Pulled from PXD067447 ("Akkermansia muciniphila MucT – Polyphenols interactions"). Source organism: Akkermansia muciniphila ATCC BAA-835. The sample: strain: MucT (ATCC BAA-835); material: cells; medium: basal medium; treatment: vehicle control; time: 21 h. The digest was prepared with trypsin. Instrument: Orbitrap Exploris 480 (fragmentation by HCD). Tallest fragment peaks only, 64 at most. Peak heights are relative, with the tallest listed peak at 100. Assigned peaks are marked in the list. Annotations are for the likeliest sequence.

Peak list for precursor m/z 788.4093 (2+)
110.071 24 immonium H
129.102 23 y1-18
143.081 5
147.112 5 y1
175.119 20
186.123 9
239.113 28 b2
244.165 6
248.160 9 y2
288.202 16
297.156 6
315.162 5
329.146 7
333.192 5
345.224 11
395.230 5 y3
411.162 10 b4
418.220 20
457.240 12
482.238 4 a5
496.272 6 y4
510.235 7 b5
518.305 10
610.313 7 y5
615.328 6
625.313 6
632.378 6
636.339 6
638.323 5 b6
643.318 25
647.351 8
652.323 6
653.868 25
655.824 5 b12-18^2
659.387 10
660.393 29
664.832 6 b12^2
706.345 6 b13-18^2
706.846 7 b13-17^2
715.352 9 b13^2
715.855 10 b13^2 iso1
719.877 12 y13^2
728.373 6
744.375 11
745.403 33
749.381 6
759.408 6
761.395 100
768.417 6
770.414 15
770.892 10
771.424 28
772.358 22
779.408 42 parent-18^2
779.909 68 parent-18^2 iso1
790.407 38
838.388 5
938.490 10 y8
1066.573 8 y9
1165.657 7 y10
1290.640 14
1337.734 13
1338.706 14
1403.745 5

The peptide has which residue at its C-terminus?
Lysine, i.e. K.

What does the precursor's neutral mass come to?
Computed: 1574.804 Da. Method: (m/z − 1.00728) × 2.

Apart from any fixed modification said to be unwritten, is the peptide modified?
None.

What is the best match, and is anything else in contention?
HTGDVKAEKNTFTK
Certainty: secure, 99%

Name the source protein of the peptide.
Alpha-1,3-galactosidase A (glaA, B2UL12), residues 569 to 582.

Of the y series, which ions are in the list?
y1, y2, y3, y4, y5, y8, y9, y10 and y13.

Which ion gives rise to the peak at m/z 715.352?
m/z 715.352 is due to b13^2, that is, the first 13 residues (HTGDVKAEKNTFT), charge 2+.

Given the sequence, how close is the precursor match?
Referenced to the computed m/z of 788.4099, the error is -0.8 ppm.